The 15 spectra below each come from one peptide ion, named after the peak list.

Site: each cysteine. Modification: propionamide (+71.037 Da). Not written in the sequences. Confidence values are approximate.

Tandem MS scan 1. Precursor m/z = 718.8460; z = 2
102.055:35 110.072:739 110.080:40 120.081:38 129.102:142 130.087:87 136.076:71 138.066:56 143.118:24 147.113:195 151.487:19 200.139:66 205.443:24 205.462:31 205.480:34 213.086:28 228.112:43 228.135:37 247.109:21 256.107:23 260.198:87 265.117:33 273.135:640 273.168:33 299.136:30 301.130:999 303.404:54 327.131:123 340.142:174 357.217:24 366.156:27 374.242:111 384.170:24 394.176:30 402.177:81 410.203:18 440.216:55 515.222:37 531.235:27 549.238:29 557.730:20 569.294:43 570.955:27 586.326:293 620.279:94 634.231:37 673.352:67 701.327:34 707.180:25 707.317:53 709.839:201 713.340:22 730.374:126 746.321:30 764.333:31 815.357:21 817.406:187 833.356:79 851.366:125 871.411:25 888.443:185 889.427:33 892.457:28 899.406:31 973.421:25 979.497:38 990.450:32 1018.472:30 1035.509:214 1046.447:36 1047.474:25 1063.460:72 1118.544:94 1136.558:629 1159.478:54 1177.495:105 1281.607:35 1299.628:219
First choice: HYTFASGSPDNIK - near certain
Mods: none
Bond coverage: 11 of 12
Explained peaks:
147.113,y1
260.198,y2
374.242,y3
586.326,y5
673.352,y6
730.374,y7
817.406,y8
888.443,y9
1035.509,y10
1136.558,y11
1299.628,y12
301.130,b2
402.177,b3
549.238,b4
620.279,b5
707.317,b6
764.333,b7
851.366,b8
1063.460,b10
1177.495,b11
129.102,y1-H2O
130.087,y1-NH3
357.217,y3-NH3
569.294,y5-NH3
713.340,y7-NH3
871.411,y9-NH3
1018.472,y10-NH3
1118.544,y11-H2O
1281.607,y12-H2O
384.170,b3-H2O
531.235,b4-H2O
746.321,b7-H2O
833.356,b8-H2O
1159.478,b11-H2O
273.135,a2
709.839,parent-H2O++
200.139,int. NI-CO
213.086,int. PD
228.135,int. NI
247.109,int. YT-H2O
265.117,int. YT
327.131,int. PDN
440.216,int. PDNI
110.072,imm. H
120.081,imm. F
136.076,imm. Y

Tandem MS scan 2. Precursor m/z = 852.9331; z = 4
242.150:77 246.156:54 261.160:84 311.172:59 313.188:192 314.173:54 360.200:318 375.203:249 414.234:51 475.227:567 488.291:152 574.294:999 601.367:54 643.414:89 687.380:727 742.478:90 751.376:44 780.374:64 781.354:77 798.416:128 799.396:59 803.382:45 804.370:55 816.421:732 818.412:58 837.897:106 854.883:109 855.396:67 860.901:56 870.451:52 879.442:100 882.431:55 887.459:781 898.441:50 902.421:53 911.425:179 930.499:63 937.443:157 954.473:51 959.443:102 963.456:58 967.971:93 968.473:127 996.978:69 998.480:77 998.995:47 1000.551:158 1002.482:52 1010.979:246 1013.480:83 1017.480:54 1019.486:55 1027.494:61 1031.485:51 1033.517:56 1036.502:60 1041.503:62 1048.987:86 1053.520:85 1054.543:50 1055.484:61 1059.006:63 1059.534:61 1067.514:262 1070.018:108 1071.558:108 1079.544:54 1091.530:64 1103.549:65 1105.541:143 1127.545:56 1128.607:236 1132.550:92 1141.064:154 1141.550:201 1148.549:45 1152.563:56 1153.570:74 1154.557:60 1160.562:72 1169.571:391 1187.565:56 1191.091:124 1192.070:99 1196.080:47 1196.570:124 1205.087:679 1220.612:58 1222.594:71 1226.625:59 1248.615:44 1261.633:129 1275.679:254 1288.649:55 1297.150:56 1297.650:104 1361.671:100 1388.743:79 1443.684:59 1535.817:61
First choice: AQLTFEYLHTNSTTHEFLFGALAELVDNAR - near certain
Mods: none
Bond coverage: 16 of 29
Explained peaks:
246.156,y2
360.200,y3
475.227,y4
574.294,y5
687.380,y6
816.421,y7
887.459,y8
1000.551,y9
1071.558,y10
1128.607,y11
1275.679,y12
1388.743,y13
1535.817,y14
1153.570,y21++
313.188,b3
414.234,b4
1103.549,b9
937.443,b16++
1010.979,b17++
1067.514,b18++
1141.064,b19++
1169.571,b20++
1205.087,b21++
1261.633,b22++
1297.150,b23++
1361.671,b24++
798.416,y7-H2O
799.396,y7-NH3
1054.543,y10-NH3
1187.565,b10-NH3
1059.006,b18-NH3++
1132.550,b19-NH3++
1160.562,b20-H2O++
1196.080,b21-H2O++
1196.570,b21-NH3++
1288.649,b23-NH3++
242.150,int. QL
261.160,int. FL
314.173,int. LAE
1297.650,b23++ iso1

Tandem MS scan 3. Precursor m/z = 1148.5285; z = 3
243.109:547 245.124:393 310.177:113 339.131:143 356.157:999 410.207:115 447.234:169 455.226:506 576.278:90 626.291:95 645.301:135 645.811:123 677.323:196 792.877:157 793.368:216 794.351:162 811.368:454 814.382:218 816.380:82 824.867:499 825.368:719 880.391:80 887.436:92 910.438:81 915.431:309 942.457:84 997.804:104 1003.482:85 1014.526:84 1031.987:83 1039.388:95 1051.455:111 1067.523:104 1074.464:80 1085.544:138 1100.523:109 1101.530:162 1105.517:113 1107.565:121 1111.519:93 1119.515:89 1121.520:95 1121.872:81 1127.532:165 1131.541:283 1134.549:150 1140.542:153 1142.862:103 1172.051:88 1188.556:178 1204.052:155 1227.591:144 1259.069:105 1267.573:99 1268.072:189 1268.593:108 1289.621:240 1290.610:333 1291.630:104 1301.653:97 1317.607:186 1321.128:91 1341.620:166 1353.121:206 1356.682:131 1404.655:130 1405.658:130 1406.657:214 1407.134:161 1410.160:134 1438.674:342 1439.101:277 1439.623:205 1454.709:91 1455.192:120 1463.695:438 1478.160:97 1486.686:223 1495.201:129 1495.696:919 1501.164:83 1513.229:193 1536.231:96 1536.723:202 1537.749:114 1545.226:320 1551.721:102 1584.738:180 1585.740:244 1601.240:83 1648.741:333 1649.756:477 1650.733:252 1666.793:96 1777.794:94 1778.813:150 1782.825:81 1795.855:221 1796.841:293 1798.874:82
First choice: (+42.01)-ANQVNGNAVQLKEEEEPM(+15.99)DTSSVTHTEHYK - near certain
Mods: acetylation on the N-terminus and oxidation on M18
Bond coverage: 18 of 29
Explained peaks:
310.177,y2
447.234,y3
576.278,y4
677.323,y5
814.382,y6
915.431,y7
1101.530,y9
1188.556,y10
1289.621,y11
645.301,y11++
1404.655,y12
1648.741,y14
824.867,y14++
1777.794,y15
1267.573,y21++
1495.201,y26++
356.157,b3
455.226,b4
626.291,b6
811.368,b8
910.438,b9
1537.749,b14
1666.793,b15
1795.855,b16
1584.738,y14-CH4SO
880.391,y15-H2O++
1259.069,y21-NH3++
1486.686,y26-NH3++
339.131,b3-NH3
793.368,b8-H2O
794.351,b8-NH3
1134.549,b11-NH3
1649.756,b15-NH3
1778.813,b16-NH3
1119.515,b20-H2O++
1142.862,parent-NH3+++
243.109,int. GNA
825.368,y14++ iso1
1268.072,y21++ iso1
1405.658,y12 iso1
1406.657,y12 iso2
1585.740,y14-CH4SO iso1

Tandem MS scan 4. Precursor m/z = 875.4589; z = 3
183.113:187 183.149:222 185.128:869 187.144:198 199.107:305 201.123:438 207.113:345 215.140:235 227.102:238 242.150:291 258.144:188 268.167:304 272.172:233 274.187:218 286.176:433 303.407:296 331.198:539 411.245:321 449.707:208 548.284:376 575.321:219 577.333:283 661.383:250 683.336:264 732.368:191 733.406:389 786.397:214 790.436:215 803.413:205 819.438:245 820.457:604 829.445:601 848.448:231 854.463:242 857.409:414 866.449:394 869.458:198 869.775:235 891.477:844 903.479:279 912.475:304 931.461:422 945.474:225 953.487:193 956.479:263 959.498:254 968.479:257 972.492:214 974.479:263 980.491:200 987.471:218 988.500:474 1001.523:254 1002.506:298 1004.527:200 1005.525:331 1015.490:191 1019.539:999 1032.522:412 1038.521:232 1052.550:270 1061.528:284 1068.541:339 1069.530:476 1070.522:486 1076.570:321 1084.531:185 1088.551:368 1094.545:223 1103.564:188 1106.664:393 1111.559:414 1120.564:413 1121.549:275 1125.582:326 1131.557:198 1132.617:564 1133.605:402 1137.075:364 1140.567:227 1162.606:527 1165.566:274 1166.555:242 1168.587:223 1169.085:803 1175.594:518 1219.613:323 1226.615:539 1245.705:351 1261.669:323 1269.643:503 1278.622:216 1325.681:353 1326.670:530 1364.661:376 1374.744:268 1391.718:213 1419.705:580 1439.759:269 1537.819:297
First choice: EVM(+15.99)KQQDVIYELIQTELHHVR - near certain
Mods: oxidation on M3
Bond coverage: 10 of 20
Explained peaks:
274.187,y2
411.245,y3
661.383,y5
331.198,y5++
790.436,y6
891.477,y7
1019.539,y8
1132.617,y9
1245.705,y10
1374.744,y11
1537.819,y12
803.413,b13++
1001.523,y8-H2O
1002.506,y8-NH3
1052.550,y17-NH3++
1069.530,b9-H2O
1070.522,b9-NH3
201.123,a2
869.458,parent-H2O+++
869.775,parent-NH3+++

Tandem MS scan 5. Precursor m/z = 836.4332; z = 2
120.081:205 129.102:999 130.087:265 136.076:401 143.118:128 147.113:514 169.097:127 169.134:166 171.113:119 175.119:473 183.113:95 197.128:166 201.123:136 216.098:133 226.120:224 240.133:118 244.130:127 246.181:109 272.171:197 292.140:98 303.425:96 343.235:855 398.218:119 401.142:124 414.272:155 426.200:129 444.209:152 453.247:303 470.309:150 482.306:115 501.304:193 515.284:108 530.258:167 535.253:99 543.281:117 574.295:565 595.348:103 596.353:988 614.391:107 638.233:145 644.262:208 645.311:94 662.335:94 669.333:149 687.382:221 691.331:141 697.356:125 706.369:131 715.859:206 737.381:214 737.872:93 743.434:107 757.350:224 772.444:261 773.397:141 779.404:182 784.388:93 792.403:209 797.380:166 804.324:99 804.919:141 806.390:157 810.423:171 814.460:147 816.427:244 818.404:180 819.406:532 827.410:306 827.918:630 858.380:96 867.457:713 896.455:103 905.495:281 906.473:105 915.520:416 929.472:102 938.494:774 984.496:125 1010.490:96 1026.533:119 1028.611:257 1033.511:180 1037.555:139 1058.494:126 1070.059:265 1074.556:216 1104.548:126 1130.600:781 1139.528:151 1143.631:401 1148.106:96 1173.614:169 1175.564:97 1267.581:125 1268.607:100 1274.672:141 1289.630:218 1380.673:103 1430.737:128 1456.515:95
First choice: NGNDKDITAELSAPVK - near certain
Mods: none
Bond coverage: 13 of 15
Explained peaks:
147.113,y1
246.181,y2
343.235,y3
414.272,y4
501.304,y5
614.391,y6
743.434,y7
814.460,y8
915.520,y9
1028.611,y10
1143.631,y11
779.404,y15++
401.142,b4
644.262,b6
757.350,b7
858.380,b8
1058.494,b10
129.102,y1-H2O
130.087,y1-NH3
827.918,parent-NH3++

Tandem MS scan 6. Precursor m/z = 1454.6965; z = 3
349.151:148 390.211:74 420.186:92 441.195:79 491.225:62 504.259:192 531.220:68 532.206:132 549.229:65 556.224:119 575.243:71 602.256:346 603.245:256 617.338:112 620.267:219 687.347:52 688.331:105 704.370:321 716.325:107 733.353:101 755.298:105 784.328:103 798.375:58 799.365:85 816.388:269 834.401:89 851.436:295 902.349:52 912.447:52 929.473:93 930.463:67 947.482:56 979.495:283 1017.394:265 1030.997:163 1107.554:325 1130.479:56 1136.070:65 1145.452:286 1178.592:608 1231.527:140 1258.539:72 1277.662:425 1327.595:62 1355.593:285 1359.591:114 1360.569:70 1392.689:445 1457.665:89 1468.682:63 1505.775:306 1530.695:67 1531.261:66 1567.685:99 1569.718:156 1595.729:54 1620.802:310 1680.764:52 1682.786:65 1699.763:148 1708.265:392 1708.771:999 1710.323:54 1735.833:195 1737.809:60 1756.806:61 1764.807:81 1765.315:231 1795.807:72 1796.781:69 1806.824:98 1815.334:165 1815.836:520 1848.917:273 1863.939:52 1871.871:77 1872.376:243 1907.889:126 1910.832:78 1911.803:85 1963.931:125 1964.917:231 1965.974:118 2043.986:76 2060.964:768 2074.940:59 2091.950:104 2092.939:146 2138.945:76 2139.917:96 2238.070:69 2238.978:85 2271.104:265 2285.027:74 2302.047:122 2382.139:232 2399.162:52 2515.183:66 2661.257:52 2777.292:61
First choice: EAAYNAITLPEEFHDFDQPLPDLDDIDVAQQFSLNQSR - near certain
Mods: none
Bond coverage: 24 of 37
Explained peaks:
390.211,y3
504.259,y4
617.338,y5
704.370,y6
851.436,y7
979.495,y8
1107.554,y9
1178.592,y10
1277.662,y11
1392.689,y12
1505.775,y13
1620.802,y14
1735.833,y15
1848.917,y16
1963.931,y17
2060.964,y18
1030.997,y18++
2271.104,y20
1136.070,y20++
2661.257,y23
1530.695,y26++
1708.265,y29++
1764.807,y30++
1815.334,y31++
1871.871,y32++
549.229,b5
620.267,b6
733.353,b7
834.401,b8
947.482,b9
2091.950,b18
2302.047,b20
2399.162,b21
687.347,y6-NH3
688.331,y12-NH3++
2043.986,y18-NH3
1699.763,y29-NH3++
1806.824,y31-NH3++
531.220,b5-H2O
532.206,b5-NH3
602.256,b6-H2O
603.245,b6-NH3
716.325,b7-NH3
816.388,b8-H2O
929.473,b9-H2O
930.463,b9-NH3
1569.718,b14-NH3
2074.940,b18-NH3
2285.027,b20-NH3
349.151,int. AYN
420.186,int. AAYN
441.195,int. PDLD
491.225,int. QQFS
556.224,int. PDLDD
755.298,int. PEEFHD
1708.771,y29++ iso1
1765.315,y30++ iso1
1815.836,y31++ iso1
1872.376,y32++ iso1
2092.939,b18 iso1

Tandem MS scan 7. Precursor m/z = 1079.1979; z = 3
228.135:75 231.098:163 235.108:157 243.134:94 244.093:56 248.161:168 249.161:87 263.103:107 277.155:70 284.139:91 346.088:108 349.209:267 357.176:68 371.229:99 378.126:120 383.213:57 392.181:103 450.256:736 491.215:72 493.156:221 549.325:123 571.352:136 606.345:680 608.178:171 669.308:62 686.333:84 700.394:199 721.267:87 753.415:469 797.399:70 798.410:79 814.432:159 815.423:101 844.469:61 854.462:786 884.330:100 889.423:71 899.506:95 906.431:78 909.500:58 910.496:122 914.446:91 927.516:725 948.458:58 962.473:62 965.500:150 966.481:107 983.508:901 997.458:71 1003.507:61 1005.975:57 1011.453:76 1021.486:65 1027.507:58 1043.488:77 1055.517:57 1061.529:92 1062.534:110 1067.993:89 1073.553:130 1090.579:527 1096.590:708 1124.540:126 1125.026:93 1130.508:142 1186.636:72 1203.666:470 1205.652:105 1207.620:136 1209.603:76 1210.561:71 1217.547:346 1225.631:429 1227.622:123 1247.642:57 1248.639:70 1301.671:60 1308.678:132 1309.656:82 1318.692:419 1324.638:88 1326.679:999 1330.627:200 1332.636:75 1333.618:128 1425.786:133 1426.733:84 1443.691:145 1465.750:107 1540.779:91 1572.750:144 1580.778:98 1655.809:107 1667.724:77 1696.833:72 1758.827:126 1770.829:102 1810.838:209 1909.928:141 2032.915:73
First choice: KIESLENLYLDFDDDVTELETFGVTTTK - near certain
Mods: none
Bond coverage: 22 of 27
Explained peaks:
248.161,y2
349.209,y3
450.256,y4
549.325,y5
606.345,y6
753.415,y7
854.462,y8
983.508,y9
1096.590,y10
1225.631,y11
1326.679,y12
1540.779,y14
1655.809,y15
1770.829,y16
2032.915,y18
371.229,b3
700.394,b6
814.432,b7
927.516,b8
1090.579,b9
1203.666,b10
1318.692,b11
1465.750,b12
1580.778,b13
1810.838,b15
1005.975,b17++
965.500,y9-H2O
966.481,y9-NH3
1207.620,y11-H2O
1308.678,y12-H2O
1309.656,y12-NH3
797.399,b7-NH3
909.500,b8-H2O
910.496,b8-NH3
1073.553,b9-NH3
1186.636,b10-NH3
1301.671,b11-NH3
228.135,int. NL
231.098,int. TE
235.108,int. DF-CO
243.134,int. IE
244.093,int. EN
249.161,int. LY-CO
263.103,int. DF
277.155,int. LY
346.088,int. DDD
357.176,int. LEN
392.181,int. YLD
491.215,int. LDFD
493.156,int. DFDD

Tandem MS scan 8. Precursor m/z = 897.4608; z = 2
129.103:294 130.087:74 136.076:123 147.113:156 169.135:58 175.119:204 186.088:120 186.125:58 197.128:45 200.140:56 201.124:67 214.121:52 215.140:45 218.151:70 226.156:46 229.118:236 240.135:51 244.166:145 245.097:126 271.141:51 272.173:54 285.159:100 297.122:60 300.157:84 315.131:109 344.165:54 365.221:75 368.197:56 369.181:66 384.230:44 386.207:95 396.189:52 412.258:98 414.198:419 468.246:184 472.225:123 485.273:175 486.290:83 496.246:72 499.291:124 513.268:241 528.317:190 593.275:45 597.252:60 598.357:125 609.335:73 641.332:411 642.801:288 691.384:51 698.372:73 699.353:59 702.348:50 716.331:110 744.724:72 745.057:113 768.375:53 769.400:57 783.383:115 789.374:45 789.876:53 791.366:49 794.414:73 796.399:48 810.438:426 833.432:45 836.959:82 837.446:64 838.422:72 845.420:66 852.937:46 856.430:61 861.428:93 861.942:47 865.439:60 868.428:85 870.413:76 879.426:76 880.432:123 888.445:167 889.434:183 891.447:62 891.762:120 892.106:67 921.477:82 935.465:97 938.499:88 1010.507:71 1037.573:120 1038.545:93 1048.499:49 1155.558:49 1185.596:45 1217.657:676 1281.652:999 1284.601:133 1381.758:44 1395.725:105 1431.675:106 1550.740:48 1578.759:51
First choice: VEANVPM(+15.99)VQPDVSPAPK - near certain
Mods: oxidation on M7
Bond coverage: 12 of 16
Explained peaks:
147.113,y1
244.166,y2
412.258,y4
499.291,y5
598.357,y6
810.438,y8
938.499,y9
1037.573,y10
1281.652,y12
641.332,y12++
229.118,b2
300.157,b3
414.198,b4
513.268,b5
856.430,b8
1550.740,b15
129.103,y1-H2O
130.087,y1-NH3
226.156,y2-H2O
921.477,y9-NH3
1217.657,y12-CH4SO
609.335,y12-CH4SO++
396.189,b4-H2O
496.246,b5-NH3
838.422,b8-H2O
201.124,a2
386.207,a4
485.273,a5
888.445,parent-H2O++
285.159,int. ANV
297.122,int. EAN-H2O
315.131,int. EAN
344.165,int. VPM(+15.99)
472.225,int. PM(+15.99)VQ

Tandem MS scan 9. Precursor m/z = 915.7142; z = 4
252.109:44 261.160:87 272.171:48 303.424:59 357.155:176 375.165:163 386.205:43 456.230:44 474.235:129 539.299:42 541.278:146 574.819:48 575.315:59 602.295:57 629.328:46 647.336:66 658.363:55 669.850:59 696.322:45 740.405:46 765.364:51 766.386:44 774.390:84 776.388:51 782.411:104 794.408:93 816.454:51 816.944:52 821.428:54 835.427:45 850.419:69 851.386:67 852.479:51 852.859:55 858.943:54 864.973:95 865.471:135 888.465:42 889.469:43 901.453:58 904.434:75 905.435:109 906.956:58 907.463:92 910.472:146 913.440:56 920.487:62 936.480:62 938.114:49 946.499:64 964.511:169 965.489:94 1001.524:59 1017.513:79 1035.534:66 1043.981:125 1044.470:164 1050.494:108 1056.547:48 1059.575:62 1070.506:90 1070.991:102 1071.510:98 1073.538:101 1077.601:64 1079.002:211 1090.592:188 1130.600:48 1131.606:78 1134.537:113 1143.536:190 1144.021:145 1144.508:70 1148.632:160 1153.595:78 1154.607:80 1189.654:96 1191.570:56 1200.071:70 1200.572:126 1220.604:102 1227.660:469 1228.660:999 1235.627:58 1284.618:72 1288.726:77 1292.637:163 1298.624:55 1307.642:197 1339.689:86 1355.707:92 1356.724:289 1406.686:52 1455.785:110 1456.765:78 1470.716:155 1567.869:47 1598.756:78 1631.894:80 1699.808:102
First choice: IFSEGIFLGIALLEGGNTQTQYSFYQQLHEQK - near certain
Mods: none
Bond coverage: 19 of 31
Explained peaks:
541.278,y4
782.411,y6
910.472,y7
1073.538,y8
1220.604,y9
1307.642,y10
1470.716,y11
1598.756,y12
1699.808,y13
850.419,y13++
1050.494,y17++
1079.002,y18++
1143.536,y19++
1200.071,y20++
261.160,b2
647.336,b6
794.408,b7
964.511,b9
1077.601,b10
1148.632,b11
386.205,y3-H2O
602.295,y9-NH3++
905.435,y14-H2O++
1070.506,y18-NH3++
1134.537,y19-H2O++
1191.570,y20-NH3++
629.328,b6-H2O
776.388,b7-H2O
889.469,b8-H2O
946.499,b9-H2O
1059.575,b10-H2O
1200.572,y20++ iso1

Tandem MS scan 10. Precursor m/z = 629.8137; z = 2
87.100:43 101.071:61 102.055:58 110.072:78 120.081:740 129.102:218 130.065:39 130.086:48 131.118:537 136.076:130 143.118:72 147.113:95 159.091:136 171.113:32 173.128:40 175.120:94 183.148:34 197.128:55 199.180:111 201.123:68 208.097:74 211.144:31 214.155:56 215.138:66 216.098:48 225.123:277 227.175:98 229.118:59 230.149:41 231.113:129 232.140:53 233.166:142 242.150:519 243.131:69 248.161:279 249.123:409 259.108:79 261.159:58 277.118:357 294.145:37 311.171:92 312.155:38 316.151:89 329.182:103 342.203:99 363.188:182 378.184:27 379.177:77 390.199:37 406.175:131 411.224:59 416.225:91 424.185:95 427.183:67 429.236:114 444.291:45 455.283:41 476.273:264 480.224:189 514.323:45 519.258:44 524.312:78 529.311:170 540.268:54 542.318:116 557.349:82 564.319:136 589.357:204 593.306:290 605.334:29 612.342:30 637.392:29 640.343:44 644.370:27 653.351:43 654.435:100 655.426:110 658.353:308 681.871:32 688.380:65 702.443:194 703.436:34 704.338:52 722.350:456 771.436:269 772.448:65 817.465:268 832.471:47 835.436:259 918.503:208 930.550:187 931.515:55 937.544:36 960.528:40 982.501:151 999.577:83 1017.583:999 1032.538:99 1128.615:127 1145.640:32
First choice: EFFLELTM(+15.99)GR - near certain
Mods: oxidation on M8
Bond coverage: 8 of 9
Explained peaks:
175.120,y1
232.140,y2
379.177,y3
480.224,y4
593.306,y5
722.350,y6
835.436,y7
982.501,y8
277.118,b2
424.185,b3
416.225,y4-CH4SO
529.311,y5-CH4SO
658.353,y6-CH4SO
704.338,y6-H2O
771.436,y7-CH4SO
918.503,y8-CH4SO
259.108,b2-H2O
406.175,b3-H2O
519.258,b4-H2O
102.055,a1
249.123,a2
390.199,int. FLE
120.081,imm. F

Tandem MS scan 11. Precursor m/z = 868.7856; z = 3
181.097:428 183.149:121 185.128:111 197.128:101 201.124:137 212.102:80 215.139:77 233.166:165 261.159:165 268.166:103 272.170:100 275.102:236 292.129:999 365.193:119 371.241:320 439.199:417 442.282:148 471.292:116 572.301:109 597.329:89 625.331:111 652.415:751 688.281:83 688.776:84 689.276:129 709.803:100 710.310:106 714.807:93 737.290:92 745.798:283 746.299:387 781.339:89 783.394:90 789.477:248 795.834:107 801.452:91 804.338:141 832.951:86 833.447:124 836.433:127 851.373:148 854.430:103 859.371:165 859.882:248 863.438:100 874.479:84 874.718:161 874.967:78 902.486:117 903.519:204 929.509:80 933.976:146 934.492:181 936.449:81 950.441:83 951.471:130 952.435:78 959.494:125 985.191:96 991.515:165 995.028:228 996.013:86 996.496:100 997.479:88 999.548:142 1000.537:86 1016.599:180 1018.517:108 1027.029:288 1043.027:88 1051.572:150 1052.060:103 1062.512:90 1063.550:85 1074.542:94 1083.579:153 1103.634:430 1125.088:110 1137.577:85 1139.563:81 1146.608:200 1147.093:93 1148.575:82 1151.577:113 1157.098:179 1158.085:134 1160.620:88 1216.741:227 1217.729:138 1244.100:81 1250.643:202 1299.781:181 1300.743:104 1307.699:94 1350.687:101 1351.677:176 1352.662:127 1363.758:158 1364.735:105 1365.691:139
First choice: YQFLADSDTSLM(+15.99)LSLNHPLAPVR - very likely
Mods: oxidation on M12
Bond coverage: 14 of 22
Explained peaks:
371.241,y3
442.282,y4
652.415,y6
789.477,y7
903.519,y8
1016.599,y9
1103.634,y10
1363.758,y12
832.951,y15++
933.976,y17++
991.515,y18++
1027.029,y19++
1083.579,y20++
1157.098,y21++
292.129,b2
439.199,b3
995.028,y19-CH4SO++
1018.517,y19-NH3++
1051.572,y20-CH4SO++
1074.542,y20-H2O++
1148.575,y21-NH3++
275.102,b2-NH3
268.166,int. APV
365.193,int. LNH
833.447,y15++ iso1

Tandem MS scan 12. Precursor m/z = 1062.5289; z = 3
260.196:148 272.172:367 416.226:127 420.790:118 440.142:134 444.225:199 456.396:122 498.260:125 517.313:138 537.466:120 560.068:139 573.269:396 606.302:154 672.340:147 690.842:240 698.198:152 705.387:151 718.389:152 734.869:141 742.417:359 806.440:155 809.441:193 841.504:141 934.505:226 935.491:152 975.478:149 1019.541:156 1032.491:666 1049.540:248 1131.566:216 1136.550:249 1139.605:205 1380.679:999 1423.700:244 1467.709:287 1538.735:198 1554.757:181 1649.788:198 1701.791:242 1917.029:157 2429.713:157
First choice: YVTEIVMSIVTTFFSSPFSDQSTTLQTR - very likely
Mods: none
Bond coverage: 12 of 27
Explained peaks:
517.313,y4
806.440,y7
934.505,y8
1049.540,y9
1136.550,y10
1380.679,y12
690.842,y12++
1467.709,y13
1554.757,y14
1701.791,y15
975.478,y17++
606.302,b5
705.387,b6
1032.491,y9-NH3

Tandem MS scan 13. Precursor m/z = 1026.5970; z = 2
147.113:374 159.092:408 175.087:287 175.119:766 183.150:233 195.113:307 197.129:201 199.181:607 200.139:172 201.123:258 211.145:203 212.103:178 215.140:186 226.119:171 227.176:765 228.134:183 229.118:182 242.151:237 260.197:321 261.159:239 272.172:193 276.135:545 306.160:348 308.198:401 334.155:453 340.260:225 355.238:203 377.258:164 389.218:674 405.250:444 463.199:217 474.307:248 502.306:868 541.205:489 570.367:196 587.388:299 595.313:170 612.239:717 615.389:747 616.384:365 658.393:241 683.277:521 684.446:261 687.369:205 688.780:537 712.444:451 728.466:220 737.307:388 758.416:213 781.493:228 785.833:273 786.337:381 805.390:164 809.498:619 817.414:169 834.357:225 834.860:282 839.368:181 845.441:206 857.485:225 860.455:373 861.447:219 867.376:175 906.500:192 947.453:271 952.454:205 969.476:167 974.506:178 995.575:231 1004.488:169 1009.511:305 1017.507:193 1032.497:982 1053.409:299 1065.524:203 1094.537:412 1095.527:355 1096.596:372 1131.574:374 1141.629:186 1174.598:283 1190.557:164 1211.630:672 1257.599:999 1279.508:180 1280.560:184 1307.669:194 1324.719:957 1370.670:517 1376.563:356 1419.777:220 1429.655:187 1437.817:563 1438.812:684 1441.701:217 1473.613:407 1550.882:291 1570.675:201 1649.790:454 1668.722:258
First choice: ILFQLLLDTAQFEFILK - near certain
Mods: none
Bond coverage: 9 of 16
Explained peaks:
147.113,y1
260.197,y2
995.575,y8
1096.596,y9
1211.630,y10
1324.719,y11
1437.817,y12
1550.882,y13
227.176,b2
502.306,b4
615.389,b5
728.466,b6
906.500,y7-H2O
1307.669,y11-NH3
1419.777,y12-H2O
199.181,a2
474.307,a4
340.260,int. LLL
389.218,int. LFQ
1438.812,y12 iso1

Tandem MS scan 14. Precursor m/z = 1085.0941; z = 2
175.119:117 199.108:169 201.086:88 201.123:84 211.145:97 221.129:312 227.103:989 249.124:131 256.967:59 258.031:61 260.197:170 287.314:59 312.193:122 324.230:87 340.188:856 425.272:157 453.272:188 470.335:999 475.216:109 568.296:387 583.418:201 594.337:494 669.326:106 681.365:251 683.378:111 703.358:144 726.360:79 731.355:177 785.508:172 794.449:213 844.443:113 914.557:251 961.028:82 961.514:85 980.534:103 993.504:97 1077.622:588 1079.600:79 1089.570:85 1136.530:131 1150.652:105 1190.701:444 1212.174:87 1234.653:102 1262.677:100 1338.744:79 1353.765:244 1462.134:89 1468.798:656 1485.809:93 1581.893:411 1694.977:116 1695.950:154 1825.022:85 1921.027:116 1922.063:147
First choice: TFPEIIDYLYETTLPLLK - near certain
Mods: none
Bond coverage: 12 of 17
Explained peaks:
260.197,y2
470.335,y4
583.418,y5
785.508,y7
914.557,y8
1077.622,y9
1190.701,y10
1353.765,y11
1468.798,y12
1581.893,y13
1694.977,y14
961.028,y16++
249.124,b2
475.216,b4
683.378,b6-H2O
221.129,a2
199.108,int. PE-CO
211.145,int. LP
227.103,int. PE
312.193,int. TLP
324.230,int. LPL
340.188,int. PEI
453.272,int. PEII
568.296,int. PEIID

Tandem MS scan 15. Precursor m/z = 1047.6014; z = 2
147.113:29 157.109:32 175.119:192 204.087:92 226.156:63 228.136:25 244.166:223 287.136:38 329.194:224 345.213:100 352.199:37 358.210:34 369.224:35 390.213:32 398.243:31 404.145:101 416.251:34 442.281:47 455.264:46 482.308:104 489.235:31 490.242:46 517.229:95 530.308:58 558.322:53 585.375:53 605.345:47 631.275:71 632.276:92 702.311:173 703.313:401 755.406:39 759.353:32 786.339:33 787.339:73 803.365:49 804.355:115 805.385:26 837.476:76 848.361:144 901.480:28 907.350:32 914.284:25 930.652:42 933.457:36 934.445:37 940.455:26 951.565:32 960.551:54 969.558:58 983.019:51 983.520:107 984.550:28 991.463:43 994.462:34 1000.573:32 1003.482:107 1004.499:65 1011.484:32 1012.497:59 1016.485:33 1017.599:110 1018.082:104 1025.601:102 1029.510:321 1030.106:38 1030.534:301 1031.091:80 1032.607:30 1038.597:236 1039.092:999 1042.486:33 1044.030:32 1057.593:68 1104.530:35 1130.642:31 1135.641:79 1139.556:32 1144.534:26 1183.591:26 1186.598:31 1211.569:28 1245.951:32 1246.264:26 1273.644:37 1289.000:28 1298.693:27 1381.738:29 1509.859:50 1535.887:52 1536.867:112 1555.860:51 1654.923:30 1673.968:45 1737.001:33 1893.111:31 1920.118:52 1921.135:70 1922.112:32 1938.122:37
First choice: RVALVTFNSAAHNKPSLIR - very likely
Mods: none
Bond coverage: 8 of 18
Explained peaks:
175.119,y1
585.375,y5
1555.860,y14
1654.923,y15
1938.122,y18
969.558,y18++
530.308,b10++
1130.642,b11
1381.738,b13
1509.859,b14
755.406,b14++
1920.118,b18
960.551,b18++
157.109,y1-H2O
1017.599,y9-H2O
951.565,b18-H2O++
1038.597,parent-H2O++
1039.092,parent-NH3++
1921.135,b18 iso1

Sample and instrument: This one is from Homo sapiens. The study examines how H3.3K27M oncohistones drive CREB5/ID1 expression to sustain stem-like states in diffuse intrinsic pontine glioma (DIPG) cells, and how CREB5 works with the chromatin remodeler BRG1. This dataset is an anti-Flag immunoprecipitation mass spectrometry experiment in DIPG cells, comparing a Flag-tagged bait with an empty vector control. Enzyme used for proteolysis: trypsin. Precursors were fragmented using HCD; instrument: Q Exactive HF.